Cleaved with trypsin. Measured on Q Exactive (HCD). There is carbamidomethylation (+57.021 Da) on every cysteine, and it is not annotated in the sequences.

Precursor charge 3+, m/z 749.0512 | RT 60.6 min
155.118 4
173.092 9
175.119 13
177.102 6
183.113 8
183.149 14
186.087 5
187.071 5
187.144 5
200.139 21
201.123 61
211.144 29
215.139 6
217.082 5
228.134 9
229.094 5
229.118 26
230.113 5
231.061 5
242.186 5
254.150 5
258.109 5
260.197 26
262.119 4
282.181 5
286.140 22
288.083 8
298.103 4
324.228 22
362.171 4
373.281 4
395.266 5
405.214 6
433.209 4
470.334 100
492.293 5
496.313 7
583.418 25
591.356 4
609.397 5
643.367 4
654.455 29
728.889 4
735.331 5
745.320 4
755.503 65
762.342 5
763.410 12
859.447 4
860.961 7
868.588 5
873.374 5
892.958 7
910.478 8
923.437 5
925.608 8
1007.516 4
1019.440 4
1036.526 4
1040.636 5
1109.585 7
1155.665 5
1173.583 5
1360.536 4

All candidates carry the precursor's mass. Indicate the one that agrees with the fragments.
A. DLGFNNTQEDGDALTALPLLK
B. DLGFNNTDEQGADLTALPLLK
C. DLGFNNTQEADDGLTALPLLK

The answer is C. Matched b and y ion counts: 13 for A, 12 for B and 16 for C.

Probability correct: 0.99
Peak identities: 470.334 (y4), 755.503 (y7), 201.123 (a2), 211.144 (internal LP), 654.455 (y6), 229.118 (b2), 260.197 (y2), 583.418 (y5), 324.228 (internal LPL), 286.140 (b3), 183.149 (internal LP-28), 173.092 (internal TA), 288.083 (internal DDG), 925.608 (y9), 405.214 (a4), 215.139 (internal LT), 868.588 (y8), 187.144 (y3^2+), 229.094 (internal NN), 762.342 (b7), 230.113 (internal TQ), 231.061 (internal DD), 258.109 (internal QE), 1155.665 (y11), 282.181 (internal ALP), 1040.636 (y10), 242.186 (y2-18), 873.374 (b8-17), 187.071 (internal AD), 395.266 (internal ALPL), 262.119 (internal FN), 373.281 (y3), 433.209 (b4), 745.320 (b7-17), 1019.440 (b9), 1360.536 (b13-17)
Another precursor seems to contribute: NLTDYGAFVDLGGVDGLLHITDM[Oxidation]AWKR [z=4] - 175.119 (y1), 228.134 (b2), 735.331 (b7), 923.437 (y7), 1036.526 (y8), 1173.583 (y9)